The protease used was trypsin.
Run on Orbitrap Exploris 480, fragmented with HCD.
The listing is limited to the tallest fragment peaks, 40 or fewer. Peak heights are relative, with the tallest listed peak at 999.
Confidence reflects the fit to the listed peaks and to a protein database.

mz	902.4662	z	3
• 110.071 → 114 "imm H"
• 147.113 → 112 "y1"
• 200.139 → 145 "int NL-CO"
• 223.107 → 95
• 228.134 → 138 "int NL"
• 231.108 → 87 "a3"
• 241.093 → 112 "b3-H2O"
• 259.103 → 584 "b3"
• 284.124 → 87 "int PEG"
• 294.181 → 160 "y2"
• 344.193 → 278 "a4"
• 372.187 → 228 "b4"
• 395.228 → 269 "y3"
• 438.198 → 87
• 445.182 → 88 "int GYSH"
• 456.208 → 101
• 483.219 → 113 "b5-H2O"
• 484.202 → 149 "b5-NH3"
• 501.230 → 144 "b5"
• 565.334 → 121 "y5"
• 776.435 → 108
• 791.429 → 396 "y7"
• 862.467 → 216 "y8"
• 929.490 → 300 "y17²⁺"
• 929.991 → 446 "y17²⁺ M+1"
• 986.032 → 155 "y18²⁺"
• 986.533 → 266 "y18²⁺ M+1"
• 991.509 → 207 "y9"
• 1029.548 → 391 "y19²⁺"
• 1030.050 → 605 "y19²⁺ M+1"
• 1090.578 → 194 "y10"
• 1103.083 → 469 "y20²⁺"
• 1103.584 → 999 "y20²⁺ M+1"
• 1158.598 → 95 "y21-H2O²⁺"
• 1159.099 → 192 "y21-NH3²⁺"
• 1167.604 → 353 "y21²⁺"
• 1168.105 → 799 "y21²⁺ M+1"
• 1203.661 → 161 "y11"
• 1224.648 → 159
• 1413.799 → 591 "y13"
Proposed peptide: GSNLEFSLGYSHPILVEAPEGITFK [high, 99%]
Elemental formula: C125H189N29O38 | Matched intensity: 95% | Cleavages seen: 16 of 24 | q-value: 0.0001 | Measured neutral mass: 2704.377 Da | Stretches of unproven order: G1-N3, G9-H12, P13-I14, P19-E20, G21-I22